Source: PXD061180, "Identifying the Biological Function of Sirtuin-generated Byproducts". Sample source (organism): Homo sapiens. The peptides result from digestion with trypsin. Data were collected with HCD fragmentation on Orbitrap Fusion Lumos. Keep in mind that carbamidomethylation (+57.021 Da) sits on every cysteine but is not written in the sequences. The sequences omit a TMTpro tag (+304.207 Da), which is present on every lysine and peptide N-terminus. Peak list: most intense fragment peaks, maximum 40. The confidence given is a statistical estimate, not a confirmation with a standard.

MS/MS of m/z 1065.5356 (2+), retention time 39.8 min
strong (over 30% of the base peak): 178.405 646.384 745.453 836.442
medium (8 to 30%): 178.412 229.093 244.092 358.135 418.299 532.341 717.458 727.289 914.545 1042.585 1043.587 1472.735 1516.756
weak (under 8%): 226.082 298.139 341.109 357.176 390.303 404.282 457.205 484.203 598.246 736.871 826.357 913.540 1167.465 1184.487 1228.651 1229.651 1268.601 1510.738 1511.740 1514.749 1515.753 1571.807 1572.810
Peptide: INNVPAEGENEVNNELA
Conf.: 90%
PTMs: only the fixed ones; Chemical formula: C83[13C]7H145N23[15N]2O34; Monoisotopic mass: 2129.0561 Da; Matched intensity: 48%; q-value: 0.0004; Source protein: CYFIP-related Rac1 interactor B (CYRIB, Q9NUQ9); Observed mass: 2129.057 Da; Order taken from the database: P5-A6, G8-E9, N10-A17
Peak assignments: int PAE (298.14), int NEL (357.18), int NNE (358.14), a1 (390.30), b1 (418.30), int NEVN (457.21), int PAEGE (484.20), b2 (532.34), int PAEGEN (598.25), b3 (646.38), a4 (717.46), b4 (745.45), b6 (913.54), b7 (1042.59), b9 (1228.65), b9 isotope (1229.65)